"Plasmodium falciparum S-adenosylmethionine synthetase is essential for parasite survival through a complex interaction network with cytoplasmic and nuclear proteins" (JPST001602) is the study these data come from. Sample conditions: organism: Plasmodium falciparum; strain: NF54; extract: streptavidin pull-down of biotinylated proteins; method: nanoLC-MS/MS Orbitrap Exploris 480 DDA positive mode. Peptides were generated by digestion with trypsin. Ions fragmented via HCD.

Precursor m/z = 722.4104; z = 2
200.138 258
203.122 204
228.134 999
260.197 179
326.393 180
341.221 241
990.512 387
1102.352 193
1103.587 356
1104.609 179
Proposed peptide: INILGTNEITDIK [highly likely]
Precursor mass error: +5.7 ppm
Matched intensity: 76%
Backbone bonds with an ion: 4 of 12
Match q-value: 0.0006
Order not fixed by the main ion series: I1-N2, G5-D11, I12-K13
What each peak is: 228.134 (b2), 990.512 (y9), 1103.587 (y10), 200.138 (a2), 341.221 (b3), 260.197 (y2)